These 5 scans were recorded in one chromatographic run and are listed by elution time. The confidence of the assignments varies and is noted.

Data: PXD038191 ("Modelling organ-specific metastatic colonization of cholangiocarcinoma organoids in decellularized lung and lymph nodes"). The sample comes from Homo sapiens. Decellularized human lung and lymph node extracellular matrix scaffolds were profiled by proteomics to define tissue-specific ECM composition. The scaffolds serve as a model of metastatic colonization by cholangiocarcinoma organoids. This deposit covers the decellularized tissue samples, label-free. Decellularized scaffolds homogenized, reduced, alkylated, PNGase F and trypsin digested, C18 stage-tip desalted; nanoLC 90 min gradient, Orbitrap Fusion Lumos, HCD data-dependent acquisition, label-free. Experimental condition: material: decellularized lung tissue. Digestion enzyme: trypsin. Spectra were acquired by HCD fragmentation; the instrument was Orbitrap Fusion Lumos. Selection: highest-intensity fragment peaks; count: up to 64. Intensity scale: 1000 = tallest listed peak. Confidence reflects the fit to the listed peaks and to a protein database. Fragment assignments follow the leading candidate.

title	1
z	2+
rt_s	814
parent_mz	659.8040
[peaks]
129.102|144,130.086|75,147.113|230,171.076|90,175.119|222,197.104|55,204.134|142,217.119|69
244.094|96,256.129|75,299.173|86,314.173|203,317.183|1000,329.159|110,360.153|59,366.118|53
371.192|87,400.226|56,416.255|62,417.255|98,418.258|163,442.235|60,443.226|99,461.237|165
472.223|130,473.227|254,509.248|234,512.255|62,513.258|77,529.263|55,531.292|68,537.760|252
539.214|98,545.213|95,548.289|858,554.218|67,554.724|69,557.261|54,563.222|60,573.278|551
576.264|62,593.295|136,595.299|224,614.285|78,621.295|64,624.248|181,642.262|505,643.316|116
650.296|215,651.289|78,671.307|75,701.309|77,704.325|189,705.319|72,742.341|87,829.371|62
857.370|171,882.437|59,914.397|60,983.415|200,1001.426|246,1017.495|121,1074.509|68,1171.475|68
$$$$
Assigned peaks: none
Possible sequences: no reliable match

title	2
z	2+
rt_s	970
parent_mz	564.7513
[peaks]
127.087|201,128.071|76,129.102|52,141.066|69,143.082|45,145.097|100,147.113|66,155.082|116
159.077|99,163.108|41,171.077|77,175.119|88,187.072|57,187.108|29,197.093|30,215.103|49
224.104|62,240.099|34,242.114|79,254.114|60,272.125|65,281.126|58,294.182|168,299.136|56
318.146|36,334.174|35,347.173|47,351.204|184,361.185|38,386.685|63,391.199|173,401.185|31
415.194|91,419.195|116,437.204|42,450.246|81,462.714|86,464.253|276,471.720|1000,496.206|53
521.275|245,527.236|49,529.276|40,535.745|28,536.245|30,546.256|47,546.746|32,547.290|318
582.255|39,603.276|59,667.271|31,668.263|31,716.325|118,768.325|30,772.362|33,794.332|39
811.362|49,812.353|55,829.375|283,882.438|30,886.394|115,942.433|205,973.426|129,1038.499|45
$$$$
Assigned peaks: none
Possible sequences: unassigned

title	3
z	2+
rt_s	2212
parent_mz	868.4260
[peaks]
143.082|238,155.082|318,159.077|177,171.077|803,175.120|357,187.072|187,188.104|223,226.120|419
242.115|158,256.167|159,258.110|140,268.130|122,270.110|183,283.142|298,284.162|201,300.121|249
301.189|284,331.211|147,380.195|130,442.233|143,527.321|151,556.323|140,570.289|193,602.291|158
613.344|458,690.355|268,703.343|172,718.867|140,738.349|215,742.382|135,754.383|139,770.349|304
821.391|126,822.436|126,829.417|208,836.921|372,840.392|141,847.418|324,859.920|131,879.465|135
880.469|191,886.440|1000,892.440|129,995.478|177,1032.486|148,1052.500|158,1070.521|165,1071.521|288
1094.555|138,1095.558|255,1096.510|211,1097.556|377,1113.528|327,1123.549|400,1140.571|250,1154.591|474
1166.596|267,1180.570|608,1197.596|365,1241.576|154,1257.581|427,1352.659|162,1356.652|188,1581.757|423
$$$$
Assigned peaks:
ion	m/z
a2	159.077
y1	175.120
b2	187.072
AGP internal	226.120
b3	258.110
GPQ internal	283.142
y3	331.211
PQGP internal	380.195
y5	556.323
y6	613.344
y7	742.382
y8	829.417
precursor-NH3^2+	859.920
y9	886.440
Possible sequences:
1. GEAGPQGPRGSEGPQGVR - 90%
Molecular formula: C70H114N26O26
Precursor mass error: -1.3 ppm

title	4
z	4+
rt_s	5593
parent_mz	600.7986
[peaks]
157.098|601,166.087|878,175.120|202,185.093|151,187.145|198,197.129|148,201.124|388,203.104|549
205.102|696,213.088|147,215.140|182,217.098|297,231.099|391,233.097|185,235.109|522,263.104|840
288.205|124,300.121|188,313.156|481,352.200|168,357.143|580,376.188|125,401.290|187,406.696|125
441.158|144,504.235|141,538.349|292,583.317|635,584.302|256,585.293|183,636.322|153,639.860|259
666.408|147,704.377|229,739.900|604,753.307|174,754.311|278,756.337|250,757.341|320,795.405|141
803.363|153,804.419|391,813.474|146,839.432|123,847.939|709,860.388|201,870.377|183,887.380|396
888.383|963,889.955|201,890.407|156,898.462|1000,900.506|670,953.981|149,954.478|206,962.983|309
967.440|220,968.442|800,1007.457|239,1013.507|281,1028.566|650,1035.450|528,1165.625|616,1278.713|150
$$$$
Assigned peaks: none
Possible sequences: not identified

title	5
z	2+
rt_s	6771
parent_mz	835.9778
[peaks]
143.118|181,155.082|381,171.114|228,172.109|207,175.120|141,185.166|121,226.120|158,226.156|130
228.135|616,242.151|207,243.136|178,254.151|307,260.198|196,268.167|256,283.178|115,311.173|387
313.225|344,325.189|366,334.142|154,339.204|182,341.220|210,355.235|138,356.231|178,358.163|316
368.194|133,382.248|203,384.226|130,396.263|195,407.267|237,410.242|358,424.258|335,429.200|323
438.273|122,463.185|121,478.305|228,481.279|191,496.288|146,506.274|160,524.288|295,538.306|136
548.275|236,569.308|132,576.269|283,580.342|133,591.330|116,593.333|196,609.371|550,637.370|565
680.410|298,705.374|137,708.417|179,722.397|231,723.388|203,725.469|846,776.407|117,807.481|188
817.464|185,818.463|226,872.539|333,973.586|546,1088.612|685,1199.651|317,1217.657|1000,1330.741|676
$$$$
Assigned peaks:
ion	m/z
a2	143.118
b2	171.114
y1	175.120
b3	228.135
AGL internal	242.151
PGL internal	268.167
a4	313.225
b4	341.220
AGLL internal	355.235
LED internal	358.163
PGLLG internal	438.273
y7	725.469
y8	872.539
y9	973.586
y10	1088.612
y11-H2O	1199.651
y11	1217.657
y12	1330.741
Possible sequences:
1. VAGLLEDTFPGLLGLR - 99%
Molecular formula: C77H127N19O22
Precursor mass error: +0.4 ppm